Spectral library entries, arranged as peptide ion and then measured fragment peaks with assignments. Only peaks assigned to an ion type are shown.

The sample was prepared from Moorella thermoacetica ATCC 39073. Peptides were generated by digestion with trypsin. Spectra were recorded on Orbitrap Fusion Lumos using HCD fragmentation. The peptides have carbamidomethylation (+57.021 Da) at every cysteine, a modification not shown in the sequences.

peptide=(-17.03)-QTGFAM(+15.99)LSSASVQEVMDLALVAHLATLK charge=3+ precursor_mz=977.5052
```text
120.08|41 (immonium F)
129.10|8 (y1-H2O)
147.11|7 (y1)
185.16|13 (int(LV-CO))
201.12|5 (int(LS))
213.16|10 (int(LV))
219.08|6 (int(AM(+15.99)))
228.14|7 (int(VQ))
229.12|5 (int(EV))
230.11|10 (int(QE-CO))
258.11|13 (int(QE))
261.13|6 (int(M(+15.99)L))
357.18|13 (int(VQE))
361.24|10 (y3)
389.18|43 (a4)
417.18|72 (b4)
432.28|12 (y4)
444.21|8 (int(SVQE))
460.22|7 (a5)
470.21|6 (b5-H2O)
488.21|100 (b5)
545.37|9 (y5)
635.25|24 (b6)
682.43|21 (y6)
753.47|32 (y7)
852.54|24 (y8)
965.62|21 (y9)
1036.65|28 (y10)
1092.09|5 (y21^2+)
1149.74|16 (y11)
1264.77|22 (y12)
1395.81|38 (y13)
1494.87|19 (y14)
1623.91|10 (y15)
1734.95|5 (y16-NH3)
1751.99|12 (y16)
```
Assignment confidence: 99%

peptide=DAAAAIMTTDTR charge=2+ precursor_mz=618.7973
```text
143.08|8 (int(AA))
157.13|23 (int(AI-CO))
159.08|31 (a2)
175.12|13 (y1)
185.13|22 (int(AI))
187.07|49 (b2)
214.12|10 (int(AAA))
230.11|4 (a3)
240.10|10 (b3-H2O)
258.11|88 (b3)
276.17|71 (y2)
311.14|5 (b4-H2O)
329.15|50 (b4)
372.19|9 (a5)
382.17|5 (b5-H2O)
391.19|5 (y3)
400.18|40 (b5)
492.24|10 (y4)
513.27|5 (b6)
593.29|35 (y5)
644.31|10 (b7)
706.32|6 (y6-H2O)
707.30|21 (y6-NH3)
724.33|100 (y6)
819.41|5 (y7-H2O)
837.41|82 (y7)
908.45|77 (y8)
979.49|44 (y9)
1050.53|11 (y10)
```
Assignment confidence: 99%